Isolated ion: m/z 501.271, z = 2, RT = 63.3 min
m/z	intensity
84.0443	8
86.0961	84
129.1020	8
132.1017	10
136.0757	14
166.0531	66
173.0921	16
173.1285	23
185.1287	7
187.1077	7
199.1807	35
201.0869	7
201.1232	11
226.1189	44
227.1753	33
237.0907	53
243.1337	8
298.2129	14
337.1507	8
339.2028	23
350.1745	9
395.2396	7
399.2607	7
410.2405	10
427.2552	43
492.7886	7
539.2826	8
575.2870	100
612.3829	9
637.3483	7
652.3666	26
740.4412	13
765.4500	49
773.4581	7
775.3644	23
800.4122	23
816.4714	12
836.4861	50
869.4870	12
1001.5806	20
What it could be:
1. LLAEPQIAM(+15.99) - 99%
PTMs: oxidation on M9
Elemental formula: C44H76N10O14S
Matched intensity: 77%
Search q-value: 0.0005
Protein match: Amyloid-beta precursor protein (APP, P05067)
Neutral mass: 1000.527 Da
Stretches of unproven order: P5-Q6
Assignments: 575.29 is y5+, 86.10 is imm. L/I, 166.05 is y1+, 237.09 is y2+, 836.49 is b8+, 765.45 is b7+, 226.12 is PQ internal, 427.26 is b4+, 199.18 is a2+, 227.18 is b2+, 652.37 is b6+, 775.36 is y7+, 339.20 is PQI internal, 173.09 is y2-CH4SO+, 298.21 is b3+, 410.24 is PQIA internal, 350.17 is y3+, 84.04 is imm. E-H2O, 201.09 is AE internal, 185.13 is LA internal, 399.26 is a4+

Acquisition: Sample source (organism): Homo sapiens. The sample: run type: fraction series; strain: SK-N-MC expressing HLA-A*02:01; material: cells; health: Ewing sarcoma; treatment: untreated; extract: HLA class I peptides (bb7.2 immunoprecipitation); fraction: 2. No protease digestion was performed before the peptides were measured. Data acquired on Orbitrap Fusion.